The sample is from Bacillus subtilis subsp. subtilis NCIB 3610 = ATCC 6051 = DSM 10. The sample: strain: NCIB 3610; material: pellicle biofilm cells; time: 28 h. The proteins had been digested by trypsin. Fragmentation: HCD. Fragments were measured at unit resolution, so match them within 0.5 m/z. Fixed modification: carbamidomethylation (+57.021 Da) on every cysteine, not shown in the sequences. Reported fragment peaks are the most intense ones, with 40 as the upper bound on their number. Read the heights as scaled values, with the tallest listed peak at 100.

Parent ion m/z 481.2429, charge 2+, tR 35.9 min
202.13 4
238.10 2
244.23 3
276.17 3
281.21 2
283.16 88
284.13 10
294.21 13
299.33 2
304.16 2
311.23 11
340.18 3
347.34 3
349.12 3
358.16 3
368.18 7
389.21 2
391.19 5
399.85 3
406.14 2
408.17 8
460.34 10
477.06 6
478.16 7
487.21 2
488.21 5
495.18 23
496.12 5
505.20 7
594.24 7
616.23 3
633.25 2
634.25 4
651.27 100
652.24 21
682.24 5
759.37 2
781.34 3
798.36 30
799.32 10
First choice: YFGVSNFK
Confidence: secure, 99%
PTMs: none | Chemical formula: C47H64N10O12 | Monoisotopic mass: 960.4705 Da | Matched intensity: 80% | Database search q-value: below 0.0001 | Protein's organism: Bacillus subtilis | Measured neutral mass: 960.471 Da
Ion assignments:
* 276.17 = y2-H2O
* 283.16 = a2
* 294.21 = y2
* 311.23 = b2
* 340.18 = a3
* 368.18 = b3
* 408.17 = y3
* 478.16 = y4-NH3
* 495.18 = y4
* 496.12 = y4 M+1
* 594.24 = y5
* 633.25 = y6-H2O
* 634.25 = y6-NH3
* 651.27 = y6
* 652.24 = y6 M+1
* 781.34 = y7-NH3
* 798.36 = y7
* 799.32 = y7 M+1